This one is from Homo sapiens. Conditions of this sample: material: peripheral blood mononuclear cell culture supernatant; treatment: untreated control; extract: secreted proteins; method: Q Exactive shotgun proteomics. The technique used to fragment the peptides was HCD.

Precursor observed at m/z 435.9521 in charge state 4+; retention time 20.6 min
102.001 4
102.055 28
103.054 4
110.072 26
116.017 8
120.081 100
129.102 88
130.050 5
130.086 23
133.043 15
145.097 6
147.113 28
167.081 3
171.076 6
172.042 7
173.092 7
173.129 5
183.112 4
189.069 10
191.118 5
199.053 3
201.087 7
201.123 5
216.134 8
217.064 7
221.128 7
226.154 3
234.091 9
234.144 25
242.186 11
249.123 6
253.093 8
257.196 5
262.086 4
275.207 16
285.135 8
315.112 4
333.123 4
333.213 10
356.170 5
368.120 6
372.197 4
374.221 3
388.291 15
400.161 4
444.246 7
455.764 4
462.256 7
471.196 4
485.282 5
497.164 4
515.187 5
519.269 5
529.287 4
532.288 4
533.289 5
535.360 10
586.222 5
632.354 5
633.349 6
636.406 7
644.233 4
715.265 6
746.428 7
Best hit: C(cam)TAFHDN(deam)EETFLKK
Certainty: near certain, 98%
Could also be: n/a
Mods: carbamidomethylation on C1 and deamidation on N7
Formula: C76H113N19O26S
Theoretical neutral mass: 1739.7825 Da
Mass error: -1.8 ppm
Bond coverage: 7 of 13
Source protein: Albumin (ALB, P02768)
Residues the ladder does not order: C1-T2, F4-E9
Annotated peaks: 147.113 (y_1), 275.207 (y_2), 388.291 (y_3), 535.360 (y_4), 636.406 (y_5), 262.086 (b_2), 333.123 (b_3), 129.102 (y_1-18), 130.086 (y_1-17), 257.196 (y_2-18), 374.221 (y_6-18^2), 315.112 (b_3-18), 133.043 (a_1), 234.091 (a_2), 356.170 (internal-AFH), 368.120 (internal-HDN(deam)), 400.161 (internal-FHD), 471.196 (internal-AFHD), 497.164 (internal-HDN(deam)E), 515.187 (internal-FHDN(deam)), 102.055 (E immonium), 110.072 (H immonium), 120.081 (F immonium)